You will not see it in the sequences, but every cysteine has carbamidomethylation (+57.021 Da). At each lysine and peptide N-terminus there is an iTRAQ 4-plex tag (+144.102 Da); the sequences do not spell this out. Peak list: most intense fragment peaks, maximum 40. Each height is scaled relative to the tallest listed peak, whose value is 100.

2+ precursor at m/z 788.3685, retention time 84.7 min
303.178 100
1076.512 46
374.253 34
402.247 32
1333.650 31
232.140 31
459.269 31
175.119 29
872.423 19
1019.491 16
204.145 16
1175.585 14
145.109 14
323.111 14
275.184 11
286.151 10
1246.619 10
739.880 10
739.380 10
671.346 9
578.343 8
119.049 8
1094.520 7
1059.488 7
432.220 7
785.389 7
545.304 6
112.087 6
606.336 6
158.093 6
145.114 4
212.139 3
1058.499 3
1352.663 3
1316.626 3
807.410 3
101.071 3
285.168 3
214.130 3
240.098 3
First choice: SAVGFSNGS(ph)LEQR
P(correct): 0.99
Other contenders: nothing close
Chemical formula: C60[13C]3H103N19[15N]O25P
Bond coverage: 9 of 12
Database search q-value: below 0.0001
Marked peaks: y1 = 175.12 | y3 = 432.22 | y4 = 545.30 | b1 = 232.14 | b2 = 303.18 | b3 = 402.25 | b4 = 459.27 | b5 = 606.34 | b7 = 807.41 | y1-17 = 158.09 | y2-17 = 286.15 | y6-98 = 671.35 | y7-98 = 785.39 | y8-98 = 872.42 | y9-98 = 1019.49 | y10-98 = 1076.51 | y12-98 = 1246.62 | b2-18 = 285.17 | b11-98 = 1175.59 | a1 = 204.15 | a2 = 275.18 | a3 = 374.25 | a5 = 578.34 | p-98^2 = 739.38 | immonium Q = 101.07 | immonium R-17 = 112.09 | cleaved tag = 145.11 | p-98^2 13C = 739.88

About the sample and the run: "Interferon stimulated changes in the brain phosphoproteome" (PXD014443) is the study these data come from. This sample is of Mus musculus origin. Recorded for this sample: material: primary astrocytes; extract: singly phosphorylated peptides; fraction: 2. Peptides were generated by digestion with trypsin. The data come from Q Exactive.